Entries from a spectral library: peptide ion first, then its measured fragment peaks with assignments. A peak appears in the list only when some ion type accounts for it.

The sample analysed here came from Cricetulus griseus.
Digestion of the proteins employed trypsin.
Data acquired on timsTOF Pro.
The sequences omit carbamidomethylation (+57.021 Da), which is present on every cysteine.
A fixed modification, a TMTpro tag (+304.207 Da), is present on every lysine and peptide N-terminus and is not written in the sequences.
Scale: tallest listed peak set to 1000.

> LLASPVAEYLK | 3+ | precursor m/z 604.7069
```
136.0770/621 (Imm-Y)
305.2140/110 (cleaved tag)
390.3050/72 (a1)
418.3010/284 (b1)
451.3190/405 (y1)
531.3840/384 (b2)
564.4010/621 (y2)
602.4170/404 (b3)
671.4380/443 (b4-H2O)
689.4490/1000 (b4)
838.5050/49 (y4-H2O)
885.5720/80 (b6)
927.5490/47 (y5)
956.6090/46 (b7)
```
Confidence: 0.99

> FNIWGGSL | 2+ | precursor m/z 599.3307
```
120.0820/184 (Imm-F)
159.0930/1000 (Imm-W)
201.1200/44 (y2-H2O)
219.1350/16 (y2)
305.2150/15 (cleaved tag)
424.2890/30 (a1)
452.2830/198 (b1)
538.3320/63 (a2)
566.3240/793 (b2)
651.4120/264 (a3)
679.4080/448 (b3)
979.5220/17 (b6)
```
Confidence: 0.90

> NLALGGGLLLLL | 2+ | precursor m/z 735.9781
```
341.2170/69 (internal GGLL)
532.3380/150 (b2)
603.3760/405 (b3)
716.4610/282 (b4)
773.4870/190 (b5)
830.5140/160 (b6)
887.5250/1000 (b7)
1000.6120/479 (b8)
1113.6960/128 (b9)
```
Confidence: 0.99

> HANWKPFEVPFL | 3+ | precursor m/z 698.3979
```
110.0720/311 (Imm-H)
120.0820/653 (Imm-F)
159.0940/416 (Imm-W)
374.1690/110 (internal PFE)
376.2240/134 (y3)
414.2760/95 (a1)
442.2700/63 (b1)
513.3080/60 (b2)
627.3510/188 (b3)
733.4310/46 (internal NWK)
813.4320/119 (b4)
1217.7340/193 (a5)
1245.7330/1000 (b5)
1461.8560/100 (a7)
1489.8330/101 (b7)
1618.8910/368 (b8)
1689.9580/166 (a9)
1717.9540/104 (b9)
```
Confidence: 0.99